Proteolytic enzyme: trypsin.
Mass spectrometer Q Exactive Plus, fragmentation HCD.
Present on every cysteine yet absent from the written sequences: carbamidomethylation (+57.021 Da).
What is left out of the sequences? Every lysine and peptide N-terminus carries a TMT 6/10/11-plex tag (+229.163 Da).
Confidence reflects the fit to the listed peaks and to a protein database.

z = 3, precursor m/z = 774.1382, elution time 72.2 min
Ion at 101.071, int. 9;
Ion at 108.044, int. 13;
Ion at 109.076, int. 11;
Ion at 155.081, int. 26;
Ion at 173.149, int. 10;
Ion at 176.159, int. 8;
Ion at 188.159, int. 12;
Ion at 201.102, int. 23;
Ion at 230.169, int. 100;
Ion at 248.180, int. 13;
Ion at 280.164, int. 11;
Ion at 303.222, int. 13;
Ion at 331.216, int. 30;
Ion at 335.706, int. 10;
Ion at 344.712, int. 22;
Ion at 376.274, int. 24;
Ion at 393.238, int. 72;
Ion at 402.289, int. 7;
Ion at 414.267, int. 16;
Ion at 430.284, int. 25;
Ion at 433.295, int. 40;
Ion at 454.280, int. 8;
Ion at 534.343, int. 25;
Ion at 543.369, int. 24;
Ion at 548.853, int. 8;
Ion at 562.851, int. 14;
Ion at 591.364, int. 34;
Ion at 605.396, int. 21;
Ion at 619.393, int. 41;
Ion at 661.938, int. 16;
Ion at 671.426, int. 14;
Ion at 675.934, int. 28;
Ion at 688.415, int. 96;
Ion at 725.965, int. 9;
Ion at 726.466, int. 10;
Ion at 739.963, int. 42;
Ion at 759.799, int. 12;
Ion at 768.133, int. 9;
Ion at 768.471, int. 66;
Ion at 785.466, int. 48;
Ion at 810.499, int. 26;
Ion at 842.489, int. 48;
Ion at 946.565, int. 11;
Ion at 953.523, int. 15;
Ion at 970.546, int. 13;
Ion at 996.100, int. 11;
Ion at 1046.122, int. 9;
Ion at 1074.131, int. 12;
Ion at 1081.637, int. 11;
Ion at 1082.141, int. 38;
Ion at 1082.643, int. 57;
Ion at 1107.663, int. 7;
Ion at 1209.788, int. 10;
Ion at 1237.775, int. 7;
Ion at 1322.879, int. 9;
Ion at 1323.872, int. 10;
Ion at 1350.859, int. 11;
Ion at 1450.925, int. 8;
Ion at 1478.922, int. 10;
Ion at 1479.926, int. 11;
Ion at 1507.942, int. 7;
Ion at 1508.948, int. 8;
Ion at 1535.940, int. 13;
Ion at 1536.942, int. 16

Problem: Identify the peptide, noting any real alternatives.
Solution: TVLQRPLSLIQGPPGTGK - very strong, 99%

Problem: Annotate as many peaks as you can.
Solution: {"y1 +K": 376.274, "y2 +G": 433.295, "y3 +T": 534.343, "y4 +G": 591.364, "y5 +P": 688.415, "y5++": 344.712, "y6 +P": 785.466, "y6++": 393.238, "y7 +G": 842.489, "y8 +Q": 970.546, "b1 +T": 331.216, "b2 +V": 430.284, "b3 +L": 543.369, "b4 +Q": 671.426, "b5++ +R": 414.267, "b8++ +PLS": 562.851, "b9 +L": 1237.775, "b9++": 619.393, "b10 +I": 1350.859, "b10++": 675.934, "b11 +Q": 1478.922, "b11++": 739.963, "b12 +G": 1535.940, "b12++": 768.471, "y5-H2O++": 335.706, "y8-NH3": 953.523, "b5-NH3": 810.499, "b6-NH3++": 454.280, "b8-NH3": 1107.663, "a1": 303.222, "a2": 402.289, "a9": 1209.788, "a11": 1450.925, "a12": 1507.942, "prec-H2O+++": 768.133, "GP internal": 155.081, "imm. Q": 101.071, "tag ion": 230.169, "b11 M+1": 1479.926, "a12 M+1": 1508.948, "b12 M+1": 1536.942}

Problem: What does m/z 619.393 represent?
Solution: Ion: b9++. m/z: 619.393. Corresponds to the first 9 residues (TVLQRPLSL), charge 2+.

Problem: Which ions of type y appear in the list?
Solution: y1, y2, y3, y4, y5, y6, y7 and y8.

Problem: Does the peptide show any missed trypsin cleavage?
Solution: Zero missed sites.